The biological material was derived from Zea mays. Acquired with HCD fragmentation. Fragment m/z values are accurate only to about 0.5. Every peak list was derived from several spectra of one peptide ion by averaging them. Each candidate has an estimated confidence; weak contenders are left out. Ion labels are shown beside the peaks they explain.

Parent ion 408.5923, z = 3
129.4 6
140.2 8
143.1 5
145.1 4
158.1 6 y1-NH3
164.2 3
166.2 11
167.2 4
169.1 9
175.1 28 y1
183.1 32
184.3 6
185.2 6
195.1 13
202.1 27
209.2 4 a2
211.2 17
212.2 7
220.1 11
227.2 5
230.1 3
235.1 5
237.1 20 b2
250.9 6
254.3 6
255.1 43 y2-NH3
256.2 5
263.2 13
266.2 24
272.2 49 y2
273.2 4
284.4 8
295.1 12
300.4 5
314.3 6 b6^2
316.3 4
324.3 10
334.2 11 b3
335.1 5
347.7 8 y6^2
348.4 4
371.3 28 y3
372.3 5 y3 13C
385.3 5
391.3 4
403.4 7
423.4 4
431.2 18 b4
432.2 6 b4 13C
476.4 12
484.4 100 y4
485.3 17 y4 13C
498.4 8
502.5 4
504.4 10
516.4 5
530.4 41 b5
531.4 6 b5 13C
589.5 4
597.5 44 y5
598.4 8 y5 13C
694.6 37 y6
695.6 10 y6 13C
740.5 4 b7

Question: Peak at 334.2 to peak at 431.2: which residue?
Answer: The interval measures 97.0 and matches proline (P), residue mass 97.1.

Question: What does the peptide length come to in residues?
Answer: Number of residues: 11.

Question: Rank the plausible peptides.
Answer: VHPPVPLLVPR (confident)

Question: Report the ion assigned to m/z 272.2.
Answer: Ion y2 is the peak at m/z 272.2: the last 2 residues (PR), charge 1+.

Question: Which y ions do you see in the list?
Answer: y1, y2, y3, y4, y5 and y6.